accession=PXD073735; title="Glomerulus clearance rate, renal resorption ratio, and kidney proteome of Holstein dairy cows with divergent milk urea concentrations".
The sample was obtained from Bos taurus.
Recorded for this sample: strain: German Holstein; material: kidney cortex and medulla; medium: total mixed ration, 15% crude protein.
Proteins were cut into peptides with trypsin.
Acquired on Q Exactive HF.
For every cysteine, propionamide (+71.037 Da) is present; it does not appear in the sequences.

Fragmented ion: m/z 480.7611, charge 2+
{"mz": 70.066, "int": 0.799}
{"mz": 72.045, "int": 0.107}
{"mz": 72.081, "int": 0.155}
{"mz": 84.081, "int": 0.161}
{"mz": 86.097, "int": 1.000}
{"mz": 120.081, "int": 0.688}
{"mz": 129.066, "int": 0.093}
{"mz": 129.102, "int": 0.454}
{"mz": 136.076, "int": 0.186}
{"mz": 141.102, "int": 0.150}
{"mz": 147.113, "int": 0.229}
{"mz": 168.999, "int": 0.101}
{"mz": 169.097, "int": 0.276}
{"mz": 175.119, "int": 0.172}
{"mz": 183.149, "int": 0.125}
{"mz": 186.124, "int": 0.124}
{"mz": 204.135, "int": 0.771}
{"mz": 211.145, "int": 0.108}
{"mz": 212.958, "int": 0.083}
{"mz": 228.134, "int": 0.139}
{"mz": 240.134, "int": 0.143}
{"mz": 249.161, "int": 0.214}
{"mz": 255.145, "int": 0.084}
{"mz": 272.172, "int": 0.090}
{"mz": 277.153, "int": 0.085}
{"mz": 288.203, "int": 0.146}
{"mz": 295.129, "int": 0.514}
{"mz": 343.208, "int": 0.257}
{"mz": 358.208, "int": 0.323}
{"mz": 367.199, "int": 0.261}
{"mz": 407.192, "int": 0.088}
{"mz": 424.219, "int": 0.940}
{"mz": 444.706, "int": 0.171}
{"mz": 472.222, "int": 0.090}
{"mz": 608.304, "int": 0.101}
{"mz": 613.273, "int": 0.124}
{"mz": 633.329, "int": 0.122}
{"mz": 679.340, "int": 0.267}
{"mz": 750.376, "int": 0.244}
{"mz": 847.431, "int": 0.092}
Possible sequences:
1. IPAASYPNK (very high, 99%)
Modifications: none; Chemical formula: C44H69N11O13; Intensity explained: 54%; Source protein: tRNA methyltransferase 10 homolog C (TRMT10C, Q2KI45); Protein's organism: Bos taurus; Observed mass: 959.508 Da
Ions assigned: 147.11 is y1; 358.21 is y3; 608.30 is y5; 679.34 is y6; 750.38 is y7; 847.43 is y8; 424.22 is y8++; 211.15 is b2; 129.10 is y1-H2O; 183.15 is a2; 141.10 is internal PA-CO; 169.10 is internal PA; 240.13 is internal PAA; 70.07 is immonium P; 84.08 is immonium K-NH3; 86.10 is immonium L/I; 136.08 is immonium Y